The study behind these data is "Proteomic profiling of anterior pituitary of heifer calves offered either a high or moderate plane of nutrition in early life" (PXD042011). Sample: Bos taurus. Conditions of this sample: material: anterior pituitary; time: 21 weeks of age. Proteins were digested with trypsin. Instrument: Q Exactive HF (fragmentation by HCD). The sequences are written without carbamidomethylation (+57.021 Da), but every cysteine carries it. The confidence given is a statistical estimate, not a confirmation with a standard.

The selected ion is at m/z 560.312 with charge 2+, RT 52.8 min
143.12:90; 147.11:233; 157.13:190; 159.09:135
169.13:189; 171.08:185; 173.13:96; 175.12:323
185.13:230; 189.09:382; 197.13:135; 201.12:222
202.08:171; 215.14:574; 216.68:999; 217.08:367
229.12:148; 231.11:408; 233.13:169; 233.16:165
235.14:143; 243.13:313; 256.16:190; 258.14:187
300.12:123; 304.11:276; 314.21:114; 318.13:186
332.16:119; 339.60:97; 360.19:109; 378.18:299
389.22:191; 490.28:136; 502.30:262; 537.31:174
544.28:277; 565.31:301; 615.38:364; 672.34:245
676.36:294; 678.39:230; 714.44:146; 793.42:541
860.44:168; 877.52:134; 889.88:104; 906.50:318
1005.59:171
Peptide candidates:
#1 NQYVLNIQK (prob. 99%)
Elemental formula: C50H82N14O15
Calculated monoisotopic mass: 1118.6084 Da
Bonds covered: 6 of 8
Taxon: Bos taurus
Explained peaks: y(1) = 147.11 | y(4) = 502.30 | y(5) = 615.38 | y(6) = 714.44 | y(7) = 877.52 | y(8) = 1005.59 | y(2)-NH3 = 258.14 | a(3) = 378.18